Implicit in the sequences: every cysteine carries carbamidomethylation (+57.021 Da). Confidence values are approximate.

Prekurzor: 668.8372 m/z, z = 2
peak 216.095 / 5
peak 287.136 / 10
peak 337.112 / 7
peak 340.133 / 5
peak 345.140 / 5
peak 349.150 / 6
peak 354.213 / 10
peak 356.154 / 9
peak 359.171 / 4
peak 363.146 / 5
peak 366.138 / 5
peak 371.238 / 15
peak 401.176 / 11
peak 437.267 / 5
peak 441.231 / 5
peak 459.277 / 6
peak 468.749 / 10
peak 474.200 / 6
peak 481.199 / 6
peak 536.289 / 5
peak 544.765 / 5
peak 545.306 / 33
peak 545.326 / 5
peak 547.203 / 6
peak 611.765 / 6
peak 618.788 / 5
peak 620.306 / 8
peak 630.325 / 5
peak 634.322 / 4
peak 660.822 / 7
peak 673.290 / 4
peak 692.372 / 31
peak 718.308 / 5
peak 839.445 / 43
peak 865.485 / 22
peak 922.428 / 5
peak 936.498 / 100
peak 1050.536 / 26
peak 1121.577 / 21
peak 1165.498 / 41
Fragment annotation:
y3	371.238
y5	545.306
y6	692.372
y7	839.445
y8	936.498
y8++	468.749
y9	1050.536
y10	1121.577
b2	216.095
b3	287.136
b4	401.176
y3-NH3	354.213
b5-NH3	481.199
int NPF	359.171
Peptide call: SQANPFFSSPVR (confident)
Modifications: none; Chemical formula: C60H89N17O18; Calculated monoisotopic mass: 1335.6571 Da; Precursor mass error: +2.0 ppm; Intensity explained: 62%; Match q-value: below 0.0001; Protein: NADPH--cytochrome P450 reductase (ccr1, P36587); Residues: 264-275

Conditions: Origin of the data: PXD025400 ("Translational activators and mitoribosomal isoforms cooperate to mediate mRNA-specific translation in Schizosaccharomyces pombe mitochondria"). Sample species: Schizosaccharomyces pombe 927. Sample details: material: mitochondria; extract: anti-cMyc immunoprecipitate. Enzyme used for proteolysis: trypsin. These spectra were measured on timsTOF Pro.